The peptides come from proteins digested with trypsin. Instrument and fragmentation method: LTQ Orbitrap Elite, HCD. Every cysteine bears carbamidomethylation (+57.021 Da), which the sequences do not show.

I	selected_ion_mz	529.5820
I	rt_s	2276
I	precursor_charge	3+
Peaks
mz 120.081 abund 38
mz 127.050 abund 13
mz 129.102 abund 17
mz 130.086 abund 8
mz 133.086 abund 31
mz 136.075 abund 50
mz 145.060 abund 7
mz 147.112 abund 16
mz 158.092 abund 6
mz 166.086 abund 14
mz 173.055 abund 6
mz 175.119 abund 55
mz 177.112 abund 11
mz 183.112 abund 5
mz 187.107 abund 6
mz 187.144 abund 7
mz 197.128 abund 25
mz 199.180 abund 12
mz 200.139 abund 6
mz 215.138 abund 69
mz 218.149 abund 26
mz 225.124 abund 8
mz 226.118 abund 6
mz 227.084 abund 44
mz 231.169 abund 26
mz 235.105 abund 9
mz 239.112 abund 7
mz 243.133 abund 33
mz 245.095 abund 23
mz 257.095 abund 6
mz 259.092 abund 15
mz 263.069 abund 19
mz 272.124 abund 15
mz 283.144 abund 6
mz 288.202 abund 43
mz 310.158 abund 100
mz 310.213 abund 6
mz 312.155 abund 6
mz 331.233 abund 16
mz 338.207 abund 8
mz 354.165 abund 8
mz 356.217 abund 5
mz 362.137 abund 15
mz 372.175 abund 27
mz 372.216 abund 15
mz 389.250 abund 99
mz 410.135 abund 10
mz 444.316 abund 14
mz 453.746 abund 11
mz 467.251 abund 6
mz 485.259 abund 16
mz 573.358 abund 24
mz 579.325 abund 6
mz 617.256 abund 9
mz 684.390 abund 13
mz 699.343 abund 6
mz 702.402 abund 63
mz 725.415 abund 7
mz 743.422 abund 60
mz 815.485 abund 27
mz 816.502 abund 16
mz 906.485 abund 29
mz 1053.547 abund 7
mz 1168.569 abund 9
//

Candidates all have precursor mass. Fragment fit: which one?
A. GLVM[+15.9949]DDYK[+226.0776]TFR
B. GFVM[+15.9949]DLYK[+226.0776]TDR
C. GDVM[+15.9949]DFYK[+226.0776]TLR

Candidate C, GDVM[+15.9949]DFYK[+226.0776]TLR. Match counts for b and y ions: 1 for A, 1 for B and 11 for C.

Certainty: 90%
Assigned peaks:
y1: 175.119
y2: 288.202
y3: 389.250
y4: 743.422
y4(2+): 372.216
y5: 906.485
y5(2+): 453.746
y6: 1053.547
y7: 1168.569
b2: 173.055
b3: 272.124
y1-NH3: 158.092
y4-H2O: 725.415
b6-CH4SO: 617.256
a2: 145.060
int. DVM[+15.9949]: 362.137
int. M[+15.9949]DF: 410.135
imm. F: 120.081
imm. Y: 136.075